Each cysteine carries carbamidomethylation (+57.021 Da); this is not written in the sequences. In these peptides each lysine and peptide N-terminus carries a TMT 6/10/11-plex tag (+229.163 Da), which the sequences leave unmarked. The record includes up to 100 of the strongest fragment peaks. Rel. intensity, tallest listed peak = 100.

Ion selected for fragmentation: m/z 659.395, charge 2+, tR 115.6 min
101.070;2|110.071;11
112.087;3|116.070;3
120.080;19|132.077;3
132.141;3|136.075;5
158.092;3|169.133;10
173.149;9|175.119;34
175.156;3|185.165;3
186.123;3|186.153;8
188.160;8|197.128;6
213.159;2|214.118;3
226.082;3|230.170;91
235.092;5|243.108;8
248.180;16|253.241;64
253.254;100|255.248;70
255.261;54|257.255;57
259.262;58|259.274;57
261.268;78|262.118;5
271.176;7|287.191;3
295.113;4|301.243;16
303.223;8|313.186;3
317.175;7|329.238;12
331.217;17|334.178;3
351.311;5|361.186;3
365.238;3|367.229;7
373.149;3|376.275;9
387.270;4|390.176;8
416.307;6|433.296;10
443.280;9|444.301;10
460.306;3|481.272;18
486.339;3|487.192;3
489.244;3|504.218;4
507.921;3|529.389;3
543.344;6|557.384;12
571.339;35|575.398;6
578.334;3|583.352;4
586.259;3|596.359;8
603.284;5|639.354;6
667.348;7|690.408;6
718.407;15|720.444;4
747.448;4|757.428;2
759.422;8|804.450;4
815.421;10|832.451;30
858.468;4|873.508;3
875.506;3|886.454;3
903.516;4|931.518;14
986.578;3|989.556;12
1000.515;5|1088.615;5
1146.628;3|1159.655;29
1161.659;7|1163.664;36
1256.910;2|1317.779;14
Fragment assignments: 175.119: y1, 387.270: y3, 486.339: y4, 747.448: y6, 875.506: y7, 989.556: y8, 329.238: b1, 443.280: b2, 571.339: b3, 718.407: b4, 832.451: b5, 931.518: b6, 158.092: y1-NH3, 271.176: y2-NH3, 583.352: y5-NH3, 815.421: b5-NH3, 301.243: a1, 543.344: a3, 690.408: a4, 804.450: a5, 1317.779: prec, 101.070: Imm-Q, 112.087: Imm-R-NH3, 120.080: Imm-F, 230.170: whole tag
Potential peptides:
#1 VNQFNVVLR | 0.99
PTMs: only the fixed ones | Formula: C57[13C]4H101N16[15N]O15 | Cleavages seen: 7 of 8 | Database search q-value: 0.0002 | Source protein: Poly [ADP-ribose] polymerase (MGAL_10B032600, A0A8B6CYA7) | Residues: 996-1004 | Protein's organism: Mytilus galloprovincialis | Observed mass: 1316.775 Da

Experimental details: Sampled organism(s): Mytilus galloprovincialis. Peptides were produced with trypsin as the protease. Acquisition was done on LTQ Orbitrap Elite.